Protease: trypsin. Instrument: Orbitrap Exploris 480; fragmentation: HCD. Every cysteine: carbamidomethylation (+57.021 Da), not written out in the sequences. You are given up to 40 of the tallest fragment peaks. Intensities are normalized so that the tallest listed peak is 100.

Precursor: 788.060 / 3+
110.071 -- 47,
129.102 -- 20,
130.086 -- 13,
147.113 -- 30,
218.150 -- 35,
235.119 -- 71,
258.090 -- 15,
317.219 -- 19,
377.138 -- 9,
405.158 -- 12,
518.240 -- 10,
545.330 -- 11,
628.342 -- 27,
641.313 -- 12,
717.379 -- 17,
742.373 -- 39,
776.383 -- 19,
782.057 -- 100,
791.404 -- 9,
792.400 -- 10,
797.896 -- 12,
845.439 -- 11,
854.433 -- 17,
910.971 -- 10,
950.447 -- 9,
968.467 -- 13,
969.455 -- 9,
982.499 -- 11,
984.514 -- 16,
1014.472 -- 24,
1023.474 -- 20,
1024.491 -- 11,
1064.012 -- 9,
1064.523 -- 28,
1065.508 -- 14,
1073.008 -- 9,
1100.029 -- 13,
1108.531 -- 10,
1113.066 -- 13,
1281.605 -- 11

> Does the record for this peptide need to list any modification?
The answer is no.

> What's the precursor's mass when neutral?
Evaluating 3 × (m/z − 1.00728) gives 2361.158 Da.

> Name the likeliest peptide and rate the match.
HPCFIIAEIGQNHQGDIDVAK
Estimated confidence: high
Also possible: none in contention

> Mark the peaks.
- 782.057: prec-H2O+++
- 235.119: b2
- 110.071: immonium H
- 742.373: y20+++
- 218.150: y2
- 147.113: y1
- 1064.523: y19++
- 1014.472: b18-H2O++
- 129.102: y1-H2O
- 1023.474: b18++
- 317.219: y3
- 717.379: y7
- 854.433: y16++
- 984.514: y18++
- 258.090: int PC
- 130.086: y1-NH3
- 1113.066: y20++
- 968.467: b8
- 1100.029: b20-NH3++
- 797.896: y15++
- 641.313: y12++
- 405.158: int PCF
- 545.330: y5
- 982.499: y9
- 845.439: y8
- 1108.531: b20++
- 518.240: int PCFI
- 910.971: y17++
- 377.138: b3-H2O
- 1064.012: b19-H2O++
- 950.447: b8-H2O
- 1073.008: b19++